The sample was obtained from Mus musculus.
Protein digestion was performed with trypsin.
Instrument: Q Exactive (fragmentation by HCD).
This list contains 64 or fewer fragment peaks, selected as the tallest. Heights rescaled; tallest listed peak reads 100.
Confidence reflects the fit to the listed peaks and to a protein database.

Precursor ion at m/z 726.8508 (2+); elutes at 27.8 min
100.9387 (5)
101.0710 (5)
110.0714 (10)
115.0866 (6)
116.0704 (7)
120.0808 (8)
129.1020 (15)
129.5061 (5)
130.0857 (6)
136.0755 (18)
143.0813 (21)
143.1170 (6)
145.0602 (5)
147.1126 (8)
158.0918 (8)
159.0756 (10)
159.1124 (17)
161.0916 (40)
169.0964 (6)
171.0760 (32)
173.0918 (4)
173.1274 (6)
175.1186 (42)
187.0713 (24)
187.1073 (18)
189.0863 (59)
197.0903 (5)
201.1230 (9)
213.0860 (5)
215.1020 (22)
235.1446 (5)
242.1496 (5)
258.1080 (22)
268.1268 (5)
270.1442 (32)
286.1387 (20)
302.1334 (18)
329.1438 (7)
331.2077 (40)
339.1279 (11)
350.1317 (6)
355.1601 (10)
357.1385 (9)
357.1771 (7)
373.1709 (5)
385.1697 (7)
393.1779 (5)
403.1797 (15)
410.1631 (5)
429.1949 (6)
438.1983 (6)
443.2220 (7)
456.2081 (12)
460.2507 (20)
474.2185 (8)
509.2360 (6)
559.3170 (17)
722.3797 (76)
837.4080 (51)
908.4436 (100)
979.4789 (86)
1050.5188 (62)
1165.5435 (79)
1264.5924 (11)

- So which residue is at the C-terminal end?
  Arginine, i.e. R.

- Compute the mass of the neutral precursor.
  Multiplying (m/z − 1.00728) by 2 gives a neutral mass of 1451.687 Da.

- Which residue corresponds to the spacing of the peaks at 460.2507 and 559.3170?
  gap=99.0663; residue=valine (V); residue mass=99.0684

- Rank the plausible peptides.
  TSVDAAADYVEGVR
P(correct): 0.99
Alternatives: none

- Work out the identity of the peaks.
  - 115.0866: int(AA-CO)
- 136.0755: immonium Y
- 143.0813: int(AA)
- 158.0918: y1-NH3
- 159.0756: int(DA-CO)
- 159.1124: int(SV-CO)
- 161.0916: a2
- 169.0964: int(SV-H2O)
- 171.0760: b2-H2O
- 175.1186: y1
- 187.0713: int(DA)
- 187.1073: int(SV)
- 189.0863: b2
- 215.1020: int(VD)
- 258.1080: int(DAA)
- 270.1442: b3-H2O
- 286.1387: int(VDA)
- 302.1334: int(SVD)
- 329.1438: int(DAAA)
- 331.2077: y3
- 350.1317: int(ADY)
- 357.1771: int(VDAA)
- 373.1709: int(SVDA)
- 385.1697: b4-H2O
- 403.1797: b4
- 443.2220: y4-NH3
- 456.2081: b5-H2O
- 460.2507: y4
- 474.2185: b5
- 559.3170: y5
- 722.3797: y6
- 837.4080: y7
- 908.4436: y8
- 979.4789: y9
- 1050.5188: y10
- 1165.5435: y11